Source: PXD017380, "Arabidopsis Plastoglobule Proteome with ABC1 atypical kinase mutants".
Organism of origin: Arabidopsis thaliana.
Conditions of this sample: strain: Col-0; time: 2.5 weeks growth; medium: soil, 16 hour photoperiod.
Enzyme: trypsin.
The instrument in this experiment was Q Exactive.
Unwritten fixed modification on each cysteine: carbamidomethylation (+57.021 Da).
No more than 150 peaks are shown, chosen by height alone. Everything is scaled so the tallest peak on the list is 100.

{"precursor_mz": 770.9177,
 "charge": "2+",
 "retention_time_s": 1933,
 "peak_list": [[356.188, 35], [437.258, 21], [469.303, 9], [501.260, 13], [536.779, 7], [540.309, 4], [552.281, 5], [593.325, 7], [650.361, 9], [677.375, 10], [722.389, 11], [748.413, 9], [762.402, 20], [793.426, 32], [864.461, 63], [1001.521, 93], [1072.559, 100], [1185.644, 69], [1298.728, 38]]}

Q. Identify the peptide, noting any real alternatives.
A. NQLLAHAAAVDVYR (confidence 99%)

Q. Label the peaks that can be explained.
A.
| m/z | ion |
|---|---|
| 552.281 | y4 |
| 722.389 | y6 |
| 793.426 | y7 |
| 864.461 | y8 |
| 1001.521 | y9 |
| 501.260 | y9²⁺ |
| 1072.559 | y10 |
| 536.779 | y10²⁺ |
| 1185.644 | y11 |
| 593.325 | y11²⁺ |
| 1298.728 | y12 |
| 677.375 | b6 |
| 748.413 | b7 |
| 762.402 | precursor-NH3²⁺ |

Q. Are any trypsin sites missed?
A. There are none.

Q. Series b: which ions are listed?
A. b6 and b7.

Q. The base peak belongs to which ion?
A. The identity of the m/z 1072.559 peak is y10: the last 10 residues (AHAAAVDVYR), charge 1+.

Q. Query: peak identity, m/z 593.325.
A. m/z: 593.325 | Ion: y11²⁺ | Description: the last 11 residues (LAHAAAVDVYR), charge 2+